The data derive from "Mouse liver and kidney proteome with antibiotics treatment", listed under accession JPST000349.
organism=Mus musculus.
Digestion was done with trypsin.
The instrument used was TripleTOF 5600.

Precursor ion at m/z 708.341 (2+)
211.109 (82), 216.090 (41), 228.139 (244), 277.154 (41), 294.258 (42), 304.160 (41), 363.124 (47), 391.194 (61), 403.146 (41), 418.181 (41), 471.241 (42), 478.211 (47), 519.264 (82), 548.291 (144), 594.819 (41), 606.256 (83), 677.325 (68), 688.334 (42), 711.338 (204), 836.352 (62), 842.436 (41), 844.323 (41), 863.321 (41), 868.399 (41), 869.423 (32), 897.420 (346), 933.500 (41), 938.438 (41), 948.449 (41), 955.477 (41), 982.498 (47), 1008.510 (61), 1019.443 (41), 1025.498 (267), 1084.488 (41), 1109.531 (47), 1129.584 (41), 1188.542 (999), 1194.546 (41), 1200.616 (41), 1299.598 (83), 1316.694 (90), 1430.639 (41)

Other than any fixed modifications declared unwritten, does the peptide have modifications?
No, none.

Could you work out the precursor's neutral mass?
1414.667 Da [(m/z − 1.00728) × 2].

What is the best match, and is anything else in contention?
VQYQWYLMER
Chance of being right: 99%

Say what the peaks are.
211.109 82 b2-NH3
216.090 41 unknown
228.139 244 b2
277.154 41 int(YL)
294.258 42 unknown
304.160 41 y2
363.124 47 unknown
391.194 61 b3
403.146 41 unknown
418.181 41 y3-NH3
471.241 42 unknown
478.211 47 unknown
519.264 82 b4
548.291 144 y4
594.819 41 unknown
606.256 83 unknown
677.325 68 unknown
688.334 42 unknown
711.338 204 y5
836.352 62 unknown
842.436 41 unknown
844.323 41 unknown
863.321 41 unknown
868.399 41 b6
869.423 32 unknown
897.420 346 y6
933.500 41 unknown
938.438 41 unknown
948.449 41 unknown
955.477 41 unknown
982.498 47 unknown
1008.510 61 unknown
1019.443 41 unknown
1025.498 267 y7
1084.488 41 unknown
1109.531 47 unknown
1129.584 41 unknown
1188.542 999 y8
1194.546 41 unknown
1200.616 41 unknown
1299.598 83 y9-NH3
1316.694 90 unknown
1430.639 41 unknown

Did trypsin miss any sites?
No.